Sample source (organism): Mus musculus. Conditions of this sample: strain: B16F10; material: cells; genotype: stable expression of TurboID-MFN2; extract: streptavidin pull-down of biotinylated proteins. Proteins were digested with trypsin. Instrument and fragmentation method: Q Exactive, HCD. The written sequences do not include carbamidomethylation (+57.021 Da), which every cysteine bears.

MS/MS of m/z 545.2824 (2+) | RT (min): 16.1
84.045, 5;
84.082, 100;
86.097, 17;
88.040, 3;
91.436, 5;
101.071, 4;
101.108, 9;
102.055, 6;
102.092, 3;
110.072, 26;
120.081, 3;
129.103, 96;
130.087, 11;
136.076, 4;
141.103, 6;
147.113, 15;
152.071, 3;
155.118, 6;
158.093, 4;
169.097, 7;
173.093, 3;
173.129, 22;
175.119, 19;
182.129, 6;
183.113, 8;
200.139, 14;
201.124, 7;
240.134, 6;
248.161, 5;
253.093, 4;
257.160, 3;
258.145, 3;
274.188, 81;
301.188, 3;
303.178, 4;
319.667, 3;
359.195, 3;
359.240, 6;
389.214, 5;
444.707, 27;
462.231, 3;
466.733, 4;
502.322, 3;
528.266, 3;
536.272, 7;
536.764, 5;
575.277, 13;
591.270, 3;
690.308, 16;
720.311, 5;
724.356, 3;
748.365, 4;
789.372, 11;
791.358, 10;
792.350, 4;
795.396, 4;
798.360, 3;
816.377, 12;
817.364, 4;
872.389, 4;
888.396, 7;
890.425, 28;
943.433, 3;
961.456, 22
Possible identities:
#1 KATVDADDVR: 99%
Calculated monoisotopic mass: 1088.5462 Da
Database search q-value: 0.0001
Protein match: Transcription initiation factor TFIID subunit 9 (Taf9, Q8VI33)
Protein positions: 63-72
Order not shown by the fragments: A6-D7
Peak annotations:
ion	m/z
K-NH3 immonium	84.082
D immonium	88.040
a(1)	101.108
y(1)-NH3	158.093
y(1)	175.119
b(2)-H2O	182.129
b(2)-NH3	183.113
b(2)	200.139
y(2)-NH3	257.160
b(5)++	258.145
y(2)	274.188
b(3)	301.188
y(3)	389.214
prec-H2O++	536.272
prec-NH3++	536.764
y(5)	575.277
y(6)	690.308
y(7)	789.372
b(8)-H2O	798.360
b(8)	816.377
y(8)	890.425
y(9)	961.456